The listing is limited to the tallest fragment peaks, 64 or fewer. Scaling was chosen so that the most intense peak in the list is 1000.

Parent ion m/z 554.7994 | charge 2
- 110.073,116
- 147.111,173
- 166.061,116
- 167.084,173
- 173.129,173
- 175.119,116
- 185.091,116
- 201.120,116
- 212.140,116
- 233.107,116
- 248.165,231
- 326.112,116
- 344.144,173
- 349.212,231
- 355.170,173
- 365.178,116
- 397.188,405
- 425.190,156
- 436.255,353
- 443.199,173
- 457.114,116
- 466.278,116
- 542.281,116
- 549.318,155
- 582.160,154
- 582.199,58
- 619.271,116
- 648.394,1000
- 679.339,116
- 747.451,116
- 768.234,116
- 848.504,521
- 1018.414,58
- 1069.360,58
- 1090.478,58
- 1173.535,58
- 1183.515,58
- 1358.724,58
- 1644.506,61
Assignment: EMTVVLSTTK (secure, 99%)
Chemical formula: C47H85N11O17S
Theoretical neutral mass: 1107.5846 Da
Precursor neutral mass: 1107.584 Da
Peak identities:
y1: 147.11
y2: 248.17
y3: 349.21
b4-H2O: 443.20
y5: 549.32
y6: 648.39
y7: 747.45
y8: 848.50

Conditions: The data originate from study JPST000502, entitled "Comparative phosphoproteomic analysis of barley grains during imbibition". Experimental condition: organism: Hordeum vulgare; strain: Golden Promise; material: embryo; extract: phosphopeptide enrichment (HAMMOC, titania). The protease here was trypsin. Spectra were acquired on TripleTOF 5600.